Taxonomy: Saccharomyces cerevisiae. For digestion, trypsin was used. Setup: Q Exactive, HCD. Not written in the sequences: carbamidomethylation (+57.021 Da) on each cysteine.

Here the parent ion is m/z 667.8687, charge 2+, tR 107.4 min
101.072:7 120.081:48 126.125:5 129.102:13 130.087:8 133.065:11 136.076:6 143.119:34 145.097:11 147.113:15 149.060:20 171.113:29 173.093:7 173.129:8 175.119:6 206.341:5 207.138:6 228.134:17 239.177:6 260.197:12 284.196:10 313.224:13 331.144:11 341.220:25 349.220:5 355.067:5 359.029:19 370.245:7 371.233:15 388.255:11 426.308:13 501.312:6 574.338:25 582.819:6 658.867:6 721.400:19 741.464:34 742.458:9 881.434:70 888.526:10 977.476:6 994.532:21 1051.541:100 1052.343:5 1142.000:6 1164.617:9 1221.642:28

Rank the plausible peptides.
  IGIGLCFWQLK - very high

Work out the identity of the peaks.
147.11  y1
260.20  y2
388.26  y3
574.34  y4
721.40  y5
881.43  y6
994.53  y7
1051.54  y8
1164.62  y9
582.82  y9 2+
1221.64  y10
171.11  b2
284.20  b3
341.22  b4
129.10  y1-H2O
130.09  y1-NH3
370.25  y3-H2O
371.23  y3-NH3
143.12  a2
313.22  a4
658.87  prec-H2O 2+
228.13  internal-GIG
331.14  internal-GLC
101.07  Imm-Q
120.08  Imm-F

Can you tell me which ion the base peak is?
What appears at m/z 1051.541 is y8, namely the last 8 residues (GLCFWQLK), charge 1+.

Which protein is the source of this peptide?
RNA polymerase-associated protein CTR9 (CTR9, P89105), residues 222 to 232.

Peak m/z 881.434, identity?
The ion observed at m/z 881.434 is y6. It represents the last 6 residues (CFWQLK), charge 1+.

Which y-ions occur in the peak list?
y1, y2, y3, y4, y5, y6, y7, y8, y9 and y10.